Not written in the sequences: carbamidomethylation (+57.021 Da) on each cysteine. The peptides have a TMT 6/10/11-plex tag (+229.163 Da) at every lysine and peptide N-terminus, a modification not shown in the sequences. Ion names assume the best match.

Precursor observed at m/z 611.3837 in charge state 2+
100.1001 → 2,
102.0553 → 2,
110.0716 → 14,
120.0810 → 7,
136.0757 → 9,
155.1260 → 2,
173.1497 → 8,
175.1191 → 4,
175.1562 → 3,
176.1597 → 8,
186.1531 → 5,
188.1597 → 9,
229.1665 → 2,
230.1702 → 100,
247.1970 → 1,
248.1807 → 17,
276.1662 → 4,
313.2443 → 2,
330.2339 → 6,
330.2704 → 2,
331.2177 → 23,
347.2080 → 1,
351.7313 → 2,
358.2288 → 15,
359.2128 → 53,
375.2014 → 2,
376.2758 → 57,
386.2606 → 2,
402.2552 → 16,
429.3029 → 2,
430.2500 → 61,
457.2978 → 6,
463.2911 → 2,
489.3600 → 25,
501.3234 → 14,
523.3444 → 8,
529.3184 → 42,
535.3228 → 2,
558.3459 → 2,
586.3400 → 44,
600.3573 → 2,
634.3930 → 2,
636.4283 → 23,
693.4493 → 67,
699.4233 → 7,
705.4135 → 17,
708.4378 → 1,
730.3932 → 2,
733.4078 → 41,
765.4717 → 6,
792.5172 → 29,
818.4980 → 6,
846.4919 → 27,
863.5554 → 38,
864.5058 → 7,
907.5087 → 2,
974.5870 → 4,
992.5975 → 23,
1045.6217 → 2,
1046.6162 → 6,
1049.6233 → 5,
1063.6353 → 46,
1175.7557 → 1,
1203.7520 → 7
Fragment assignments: 376.2758 [y1], 489.3600 [y2], 636.4283 [y3], 693.4493 [y4], 792.5172 [y5], 863.5554 [y6], 359.2128 [b1], 430.2500 [b2], 529.3184 [b3], 586.3400 [b4], 733.4078 [b5], 846.4919 [b6], 331.2177 [a1], 402.2552 [a2], 501.3234 [a3], 558.3459 [a4], 705.4135 [a5], 818.4980 [a6], 375.2014 [internal AVGF], 102.0553 [immonium E], 120.0810 [immonium F], 230.1702 [cleaved tag]
First choice: EAVGFLK (prob. 99%)
Modifications: only the fixed ones
Chemical formula: C52[13C]8H98N10[15N]2O14
Precursor mass error: -0.5 ppm
Explained intensity: 73%
Bond coverage: 6 of 6
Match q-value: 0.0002
Order taken from the database: none

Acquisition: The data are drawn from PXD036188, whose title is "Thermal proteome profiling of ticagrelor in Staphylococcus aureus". The sample material stems from Staphylococcus aureus. Experimental condition: tmt mix: ticagrelor doses and temperatures (2D thermal proteome profiling). enzyme=trypsin. Instrument = Q Exactive.